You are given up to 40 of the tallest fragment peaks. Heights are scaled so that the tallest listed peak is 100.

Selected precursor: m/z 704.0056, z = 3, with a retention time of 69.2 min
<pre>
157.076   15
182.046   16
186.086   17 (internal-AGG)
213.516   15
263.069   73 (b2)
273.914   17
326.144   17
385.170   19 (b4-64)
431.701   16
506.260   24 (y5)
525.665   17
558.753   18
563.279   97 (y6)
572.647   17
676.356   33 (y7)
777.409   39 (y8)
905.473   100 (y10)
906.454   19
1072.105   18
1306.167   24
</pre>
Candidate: DM(+15.99)VSQTIAGGSAAGATIGGTNSK
Est. probability: 90%
Modified residues: oxidation on M2
Formula: C84H144N26O35S
Intensity explained: 66%
Bond coverage: 6 of 22
Protein match: Flagellar basal-body rod protein FlgG (flgG, P23446)
Residues: 43-65
Order taken from the database: D1-M2, V3-A13, G14-A15, G19-K23

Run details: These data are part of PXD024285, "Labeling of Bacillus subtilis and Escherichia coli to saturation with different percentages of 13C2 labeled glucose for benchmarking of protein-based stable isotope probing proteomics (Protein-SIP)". Species listed for the study: Escherichia coli and Bacillus subtilis subsp. subtilis 6051-HGW. Sample conditions: strain: ATCC 6051; material: cells; medium: Bacillus minimal medium with glucose; treatment: glucose-2-13C labeling; dose: 0% 13C2 glucose (natural abundance). Peptides were generated by digestion with trypsin. MS2 spectra: HCD, acquired on Q Exactive Plus.